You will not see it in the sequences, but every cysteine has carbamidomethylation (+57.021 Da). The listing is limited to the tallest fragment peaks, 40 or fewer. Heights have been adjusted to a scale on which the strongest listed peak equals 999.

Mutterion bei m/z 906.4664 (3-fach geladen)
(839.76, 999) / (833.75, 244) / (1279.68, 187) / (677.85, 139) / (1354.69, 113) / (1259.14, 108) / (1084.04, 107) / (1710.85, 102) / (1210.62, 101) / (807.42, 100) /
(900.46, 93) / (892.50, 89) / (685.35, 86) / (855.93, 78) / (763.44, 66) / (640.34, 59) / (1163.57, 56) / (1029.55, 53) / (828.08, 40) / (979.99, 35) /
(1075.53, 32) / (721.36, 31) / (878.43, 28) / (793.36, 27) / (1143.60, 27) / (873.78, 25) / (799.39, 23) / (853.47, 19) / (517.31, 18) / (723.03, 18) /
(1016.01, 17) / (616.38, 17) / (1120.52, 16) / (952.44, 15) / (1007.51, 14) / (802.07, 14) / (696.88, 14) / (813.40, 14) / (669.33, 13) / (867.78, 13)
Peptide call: VTPPGVHAFTPATSPNNHEFVAVATR, confident
Modified residues: none
Elemental formula: C122H185N35O36
Precursor mass error: +1.9 ppm
Share of listed intensity explained: 71%
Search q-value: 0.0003
Precursor neutral mass: 2716.377 Da
Residues the ladder does not order: V1-T2, P4-V6, H7-A8, F9-T10, A12-T13, P15-N16, A22-R26
Matched peaks: y5 517.31; y6 616.38; y12-17^2 669.33; y12^2 677.85; y13^2 721.36; y7 763.44; y15^2 807.42; y24^3 839.76; y16^2 855.93; y8 892.50; p-18^3 900.46; y18^2 979.99; y9 1029.55; y20-17^2 1075.53; y20^2 1084.04; y10 1143.60; y23^2 1210.62; y24^2 1259.14; y12 1354.69; y16 1710.85

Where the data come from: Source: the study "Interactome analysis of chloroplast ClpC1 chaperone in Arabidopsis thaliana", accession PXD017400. Species: Arabidopsis thaliana. Experimental condition: material: rosette leaf, StrepTactin affinity eluate. The enzyme used for digestion was trypsin. Instrument of acquisition: Q Exactive.